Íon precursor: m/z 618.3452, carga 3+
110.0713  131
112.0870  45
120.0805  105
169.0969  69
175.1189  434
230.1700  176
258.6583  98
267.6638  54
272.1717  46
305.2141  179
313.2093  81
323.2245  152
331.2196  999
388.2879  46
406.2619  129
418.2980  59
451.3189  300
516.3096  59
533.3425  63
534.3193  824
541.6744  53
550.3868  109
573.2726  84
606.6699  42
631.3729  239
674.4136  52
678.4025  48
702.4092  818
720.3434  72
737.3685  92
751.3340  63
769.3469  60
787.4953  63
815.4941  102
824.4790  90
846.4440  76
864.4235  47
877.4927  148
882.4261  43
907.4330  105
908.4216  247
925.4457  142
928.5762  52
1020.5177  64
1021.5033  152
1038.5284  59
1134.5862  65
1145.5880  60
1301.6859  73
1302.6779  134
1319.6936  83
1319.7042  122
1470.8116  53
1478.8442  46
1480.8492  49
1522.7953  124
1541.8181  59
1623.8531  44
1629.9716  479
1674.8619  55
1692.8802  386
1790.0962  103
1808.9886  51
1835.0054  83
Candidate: [TMTpro]-TQPALLSTFSGDRR
Confidence: high, 99%
Also possible: none in contention
Mods: a TMTpro tag on the N-terminus; Elemental formula: C74[13C]7H134N22[15N]2O25; Monoisotopic mass: 1852.0128 Da; Matched intensity: 63%; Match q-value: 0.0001; Source protein: Phosphatidylinositol-glycan-specific phospholipase D (Gpld1, O70362); Location: 698-711; Order taken from the database: S7-T8, F9-D12
Fragment matches: 112.0870 (R-NH3 immonium), 120.0805 (F immonium), 169.0969 (int PA), 175.1189 (y1), 305.2141 (whole tag), 313.2093 (y2-H2O), 331.2196 (y2), 406.2619 (b1), 516.3096 (b2-H2O), 534.3193 (b2), 573.2726 (y5-NH3), 631.3729 (b3), 674.4136 (a4), 702.4092 (b4), 720.3434 (y6-NH3), 737.3685 (y6), 787.4953 (a5), 815.4941 (b5), 907.4330 (y8-H2O), 908.4216 (y8-NH3), 925.4457 (y8), 928.5762 (b6), 1020.5177 (y9-H2O), 1021.5033 (y9-NH3), 1038.5284 (y9), 1134.5862 (y10-NH3), 1301.6859 (y12-H2O), 1302.6779 (y12-NH3), 1319.7042 (y12), 1522.7953 (b12)

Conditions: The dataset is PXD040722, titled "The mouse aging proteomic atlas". The specimen is from Mus musculus. The sample: strain: C57BL/6J; genotype: wild type; mixed in run: ages 6, 15, 24 and 30 months. Enzymatic digestion was performed using trypsin. MS used: Orbitrap Fusion Lumos.